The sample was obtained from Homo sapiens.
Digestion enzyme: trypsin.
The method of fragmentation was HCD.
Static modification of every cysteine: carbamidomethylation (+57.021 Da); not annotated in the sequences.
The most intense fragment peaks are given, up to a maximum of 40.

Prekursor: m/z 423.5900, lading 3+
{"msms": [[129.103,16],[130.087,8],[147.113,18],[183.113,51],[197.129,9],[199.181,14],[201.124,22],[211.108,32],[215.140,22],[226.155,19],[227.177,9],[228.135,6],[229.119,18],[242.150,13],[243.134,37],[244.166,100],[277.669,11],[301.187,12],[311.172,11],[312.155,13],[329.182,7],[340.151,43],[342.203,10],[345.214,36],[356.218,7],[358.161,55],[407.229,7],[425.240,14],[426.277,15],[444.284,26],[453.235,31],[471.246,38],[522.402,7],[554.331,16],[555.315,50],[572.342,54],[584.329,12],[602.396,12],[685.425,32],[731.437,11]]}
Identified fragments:
ion	m/z
y1-H2O	129.103
y1-NH3	130.087
y1	147.113
LI-CO internal	199.181
a2	201.124
b2-H2O	211.108
EL-CO internal	215.140
y2-H2O	226.155
LI internal	227.177
QV internal	228.135
b2	229.119
IQ internal	242.150
EL internal	243.134
y2	244.166
y5-H2O++	277.669
QVT-H2O internal	311.172
QVT internal	329.182
b3-H2O	340.151
VEL internal	342.203
y3	345.214
ELI internal	356.218
b3	358.161
y4	444.284
b4-H2O	453.235
b4	471.246
y5-H2O	554.331
y5-NH3	555.315
y5	572.342
b5	584.329
y6	685.425
What it could be:
  EVELIIQVTPK, 0.99
Modifications: none | Calculated monoisotopic mass: 1267.7388 Da | Mass error: +7.4 ppm | Share of listed intensity explained: 84% | Cleavages seen: 9 of 10 | Protein match: Vascular cell adhesion protein 1 (VCAM1, P19320)